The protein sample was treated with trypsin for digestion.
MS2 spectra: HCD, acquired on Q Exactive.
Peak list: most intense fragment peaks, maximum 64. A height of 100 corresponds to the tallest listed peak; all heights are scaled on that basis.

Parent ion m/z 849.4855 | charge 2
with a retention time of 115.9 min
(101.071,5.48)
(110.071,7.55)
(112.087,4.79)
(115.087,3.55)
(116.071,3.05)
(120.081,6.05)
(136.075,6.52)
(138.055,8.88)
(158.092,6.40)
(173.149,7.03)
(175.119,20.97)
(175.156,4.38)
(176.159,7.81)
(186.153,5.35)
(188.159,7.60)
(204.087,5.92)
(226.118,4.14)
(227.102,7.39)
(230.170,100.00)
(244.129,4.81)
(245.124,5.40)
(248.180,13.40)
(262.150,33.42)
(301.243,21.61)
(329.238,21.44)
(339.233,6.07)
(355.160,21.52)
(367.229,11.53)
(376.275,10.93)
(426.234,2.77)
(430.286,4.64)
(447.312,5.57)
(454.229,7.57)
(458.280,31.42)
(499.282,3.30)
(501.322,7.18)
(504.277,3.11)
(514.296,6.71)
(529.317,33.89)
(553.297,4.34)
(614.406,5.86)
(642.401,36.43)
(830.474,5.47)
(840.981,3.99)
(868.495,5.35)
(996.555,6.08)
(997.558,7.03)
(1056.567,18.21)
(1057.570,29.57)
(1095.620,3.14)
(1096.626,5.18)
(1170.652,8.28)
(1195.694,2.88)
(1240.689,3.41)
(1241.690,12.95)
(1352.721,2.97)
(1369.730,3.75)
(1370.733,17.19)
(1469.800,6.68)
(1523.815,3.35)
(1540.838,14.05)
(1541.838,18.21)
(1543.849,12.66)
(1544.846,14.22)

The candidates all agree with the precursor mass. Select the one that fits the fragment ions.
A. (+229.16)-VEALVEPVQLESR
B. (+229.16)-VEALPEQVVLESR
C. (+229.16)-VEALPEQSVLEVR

B, sequence (+229.16)-VEALPEQVVLESR.

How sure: very strong
Marked peaks: 230.170 [cleaved tag], 642.401 [b4], 529.317 [b3], 262.150 [y2], 458.280 [b2], 301.243 [a1], 355.160 [int PEQ], 329.238 [b1], 175.119 [y1], 1056.567 [y9], 454.229 [int PEQV], 501.322 [a3], 997.558 [b7 13C], 158.092 [y1-17], 996.555 [b7], 614.406 [a4], 101.071 [Imm-Q], 830.474 [y7], 245.124 [y2-17], 868.495 [b6], 112.087 [Imm-R-17], 430.286 [a2], 553.297 [int PEQVV], 1369.730 [y12], 1240.689 [y11], 1095.620 [b8], 504.277 [y4]